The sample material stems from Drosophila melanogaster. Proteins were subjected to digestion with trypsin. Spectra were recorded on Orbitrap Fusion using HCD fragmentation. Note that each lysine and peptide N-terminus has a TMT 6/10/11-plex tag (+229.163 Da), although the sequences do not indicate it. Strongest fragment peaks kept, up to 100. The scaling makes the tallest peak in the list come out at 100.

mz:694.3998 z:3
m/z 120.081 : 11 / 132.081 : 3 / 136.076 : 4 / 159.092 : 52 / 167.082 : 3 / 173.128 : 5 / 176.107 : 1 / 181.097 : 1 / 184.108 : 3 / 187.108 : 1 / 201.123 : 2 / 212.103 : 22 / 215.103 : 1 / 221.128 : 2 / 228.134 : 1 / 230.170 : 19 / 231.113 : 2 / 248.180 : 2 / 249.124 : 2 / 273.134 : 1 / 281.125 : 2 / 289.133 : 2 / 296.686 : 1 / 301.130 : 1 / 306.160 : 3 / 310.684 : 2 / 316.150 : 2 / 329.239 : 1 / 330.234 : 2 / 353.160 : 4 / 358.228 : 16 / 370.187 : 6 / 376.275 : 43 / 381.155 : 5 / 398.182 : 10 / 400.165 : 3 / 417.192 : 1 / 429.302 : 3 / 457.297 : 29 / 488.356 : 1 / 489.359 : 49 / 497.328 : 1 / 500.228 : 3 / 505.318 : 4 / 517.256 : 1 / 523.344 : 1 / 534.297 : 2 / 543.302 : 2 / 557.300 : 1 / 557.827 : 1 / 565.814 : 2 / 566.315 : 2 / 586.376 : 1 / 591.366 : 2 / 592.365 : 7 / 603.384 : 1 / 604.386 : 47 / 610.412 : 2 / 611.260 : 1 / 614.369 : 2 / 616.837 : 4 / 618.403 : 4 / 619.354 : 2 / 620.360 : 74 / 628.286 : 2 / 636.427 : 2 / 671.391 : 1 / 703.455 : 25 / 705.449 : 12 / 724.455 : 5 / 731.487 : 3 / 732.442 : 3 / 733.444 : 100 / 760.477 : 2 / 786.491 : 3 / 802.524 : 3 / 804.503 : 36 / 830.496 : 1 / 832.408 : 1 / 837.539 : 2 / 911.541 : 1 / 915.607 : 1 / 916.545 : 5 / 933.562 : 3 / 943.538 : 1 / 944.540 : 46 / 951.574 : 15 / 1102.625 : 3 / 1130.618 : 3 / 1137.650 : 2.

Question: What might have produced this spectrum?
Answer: QVYIPNWFTVDLK, 99%

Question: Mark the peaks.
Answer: [(120.081, "immonium F"), (136.076, "immonium Y"), (159.092, "immonium W"), (173.128, "internal TV-CO"), (184.108, "internal PN-CO"), (187.108, "internal VD-CO"), (201.123, "internal TV"), (212.103, "internal PN"), (215.103, "internal VD"), (221.128, "internal FT-CO"), (230.170, "whole tag"), (231.113, "internal FT-H2O"), (249.124, "internal FT"), (273.134, "internal NW-CO"), (301.130, "internal NW"), (316.150, "internal TVD"), (330.234, "a1"), (358.228, "b1"), (376.275, "y1"), (398.182, "internal PNW"), (429.302, "a2"), (457.297, "b2"), (489.359, "y2"), (586.376, "y3-H2O"), (592.365, "a3"), (604.386, "y3"), (620.360, "b3"), (703.455, "y4"), (705.449, "a4"), (733.444, "b4"), (786.491, "y5-H2O"), (804.503, "y5"), (830.496, "b5"), (916.545, "a6"), (933.562, "y6-H2O"), (944.540, "b6"), (951.574, "y6"), (1102.625, "a7"), (1130.618, "b7"), (1137.650, "y7")]

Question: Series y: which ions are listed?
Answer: y1, y2, y3, y4, y5, y6 and y7.

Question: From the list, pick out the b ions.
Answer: b1, b2, b3, b4, b5, b6 and b7.